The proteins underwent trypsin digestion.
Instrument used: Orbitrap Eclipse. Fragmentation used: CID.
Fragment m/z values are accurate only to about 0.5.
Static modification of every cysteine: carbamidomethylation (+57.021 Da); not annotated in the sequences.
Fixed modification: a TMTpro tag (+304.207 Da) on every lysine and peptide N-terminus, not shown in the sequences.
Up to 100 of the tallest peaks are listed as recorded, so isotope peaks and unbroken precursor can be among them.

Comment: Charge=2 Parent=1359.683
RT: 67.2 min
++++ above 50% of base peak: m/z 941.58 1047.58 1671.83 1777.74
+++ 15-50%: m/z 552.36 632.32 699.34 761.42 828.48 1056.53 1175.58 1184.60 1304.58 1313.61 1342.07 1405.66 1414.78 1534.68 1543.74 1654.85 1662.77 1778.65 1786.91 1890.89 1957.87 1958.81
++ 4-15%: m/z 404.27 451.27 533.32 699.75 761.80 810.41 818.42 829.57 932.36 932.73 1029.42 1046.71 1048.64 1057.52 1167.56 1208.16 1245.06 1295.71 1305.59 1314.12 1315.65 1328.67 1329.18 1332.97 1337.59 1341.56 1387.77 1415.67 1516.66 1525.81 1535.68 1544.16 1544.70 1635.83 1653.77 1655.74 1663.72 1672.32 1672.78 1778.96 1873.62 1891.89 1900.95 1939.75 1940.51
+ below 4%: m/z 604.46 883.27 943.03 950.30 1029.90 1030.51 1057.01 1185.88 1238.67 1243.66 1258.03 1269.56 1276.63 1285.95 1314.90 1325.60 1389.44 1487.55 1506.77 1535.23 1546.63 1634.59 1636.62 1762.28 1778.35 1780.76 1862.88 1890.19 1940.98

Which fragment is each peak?
451.27: y1+
552.36: y2+
699.34: y3+
828.48: y4+
941.58: y5+
1056.53: y6+
1184.60: y7+
1313.61: y8+
1414.78: y9+
1543.74: y10+
1671.83: y11+
1786.91: y12+
1900.95: y13+
1957.87: y14+
404.27: b1+
533.32: b2+
632.32: b3+
761.42: b4+
818.42: b5+
932.36: b6+
1047.58: b7+
1175.58: b8+
1304.58: b9+
1405.66: b10+
1534.68: b11+
1662.77: b12+
1777.74: b13+
1890.89: b14+
810.41: y4-H2O+
1167.56: y7-NH3+
1295.71: y8-H2O+
1525.81: y10-H2O+
1653.77: y11-H2O+
1029.42: b7-H2O+
1387.77: b10-H2O+
1516.66: b11-H2O+
604.46: a3+
1276.63: a9+
1506.77: a11+
1862.88: a14+
829.57: y4+ iso1
1048.64: b7+ iso1
1305.59: b9+ iso1
1415.67: y9+ iso1
1663.72: b12+ iso1
1891.89: b14+ iso1
1958.81: y14+ iso1

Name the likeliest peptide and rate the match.
VEVEGNDQETEQDIEFTK
Probability: 0.99

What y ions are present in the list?
y1, y2, y3, y4, y5, y6, y7, y8, y9, y10, y11, y12, y13 and y14.

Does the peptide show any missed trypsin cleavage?
There are none.

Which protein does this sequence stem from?
Putative sporulation-control protein (KY5_1696, A0A291Q5K7), residues 58 to 75.